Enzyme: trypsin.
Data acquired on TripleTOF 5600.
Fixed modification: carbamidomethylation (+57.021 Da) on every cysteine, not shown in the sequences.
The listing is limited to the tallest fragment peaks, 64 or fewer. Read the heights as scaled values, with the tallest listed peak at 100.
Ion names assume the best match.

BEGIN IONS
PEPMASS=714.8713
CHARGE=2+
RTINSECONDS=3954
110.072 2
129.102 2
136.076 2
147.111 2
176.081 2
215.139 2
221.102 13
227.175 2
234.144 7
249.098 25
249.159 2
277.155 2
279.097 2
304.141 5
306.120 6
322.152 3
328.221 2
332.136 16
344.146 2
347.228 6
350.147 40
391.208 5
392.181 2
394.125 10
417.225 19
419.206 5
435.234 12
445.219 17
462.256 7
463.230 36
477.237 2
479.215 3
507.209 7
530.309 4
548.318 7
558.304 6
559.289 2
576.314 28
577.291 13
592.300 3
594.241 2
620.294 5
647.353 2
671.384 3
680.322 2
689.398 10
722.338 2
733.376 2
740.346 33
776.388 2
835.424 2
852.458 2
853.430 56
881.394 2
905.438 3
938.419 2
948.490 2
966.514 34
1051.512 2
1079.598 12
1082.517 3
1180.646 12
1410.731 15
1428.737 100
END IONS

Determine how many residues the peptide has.
It contains 12 residues.

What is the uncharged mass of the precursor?
Take the m/z, subtract 1.00728, multiply what remains by 2, and you get 1427.728 Da.

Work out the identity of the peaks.
147.111 -> y1, 234.144 -> y2, 347.228 -> y3, 462.256 -> y4, 740.346 -> y6, 853.430 -> y7, 966.514 -> y8, 1079.598 -> y9, 1180.646 -> y10, 249.098 -> b2, 350.147 -> b3, 463.230 -> b4, 576.314 -> b5, 689.398 -> b6, 852.458 -> b7, 1082.517 -> b9, 129.102 -> y1-H2O, 722.338 -> y6-H2O, 332.136 -> b3-H2O, 445.219 -> b4-H2O, 558.304 -> b5-H2O, 559.289 -> b5-NH3, 671.384 -> b6-H2O, 221.102 -> a2, 322.152 -> a3, 435.234 -> a4, 548.318 -> a5, 1428.737 -> precursor, 215.139 -> int TL, 227.175 -> int LI, 249.159 -> int IY-CO, 277.155 -> int IY, 279.097 -> int YD, 328.221 -> int TLI, 344.146 -> int DDL, 392.181 -> int IYD, 394.125 -> int YDD, 507.209 -> int IYDD, 110.072 -> imm H, 136.076 -> imm Y

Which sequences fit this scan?
(-17.03)-QHTLIIYDDLSK
Match confidence: 99%

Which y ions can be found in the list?
y1, y2, y3, y4, y6, y7, y8, y9 and y10.

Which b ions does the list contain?
b2, b3, b4, b5, b6, b7 and b9.